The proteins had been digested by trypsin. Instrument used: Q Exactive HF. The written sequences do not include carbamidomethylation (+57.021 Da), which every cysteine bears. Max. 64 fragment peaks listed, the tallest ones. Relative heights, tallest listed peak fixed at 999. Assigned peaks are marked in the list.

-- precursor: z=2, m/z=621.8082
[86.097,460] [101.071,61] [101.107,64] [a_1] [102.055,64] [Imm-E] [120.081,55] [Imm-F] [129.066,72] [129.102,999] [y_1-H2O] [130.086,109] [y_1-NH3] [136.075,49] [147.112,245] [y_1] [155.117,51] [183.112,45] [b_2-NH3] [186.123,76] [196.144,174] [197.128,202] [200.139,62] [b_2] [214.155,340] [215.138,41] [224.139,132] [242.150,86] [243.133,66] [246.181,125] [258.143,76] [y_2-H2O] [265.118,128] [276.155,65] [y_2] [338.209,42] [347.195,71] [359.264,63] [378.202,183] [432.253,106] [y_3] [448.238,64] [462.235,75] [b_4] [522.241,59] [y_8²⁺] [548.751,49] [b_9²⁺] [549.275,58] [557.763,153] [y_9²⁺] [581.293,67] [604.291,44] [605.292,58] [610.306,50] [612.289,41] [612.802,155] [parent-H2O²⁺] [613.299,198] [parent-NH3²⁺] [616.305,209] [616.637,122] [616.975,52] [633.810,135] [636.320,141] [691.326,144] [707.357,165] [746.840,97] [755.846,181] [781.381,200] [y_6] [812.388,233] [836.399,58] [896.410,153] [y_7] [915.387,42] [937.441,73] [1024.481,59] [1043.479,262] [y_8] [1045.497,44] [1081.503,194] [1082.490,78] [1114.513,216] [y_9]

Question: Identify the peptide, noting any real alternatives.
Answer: KAFDSFDREK (0.99)
Apparently also in the isolation window: QIIEDGKGSTEASTTAEK (3+), giving b_2 at 242.15; y_4 at 448.24; y_6 at 636.32; y_7 at 707.36; y_8 at 836.40; y_9 at 937.44; y_10 at 1024.48; y_11 at 1081.50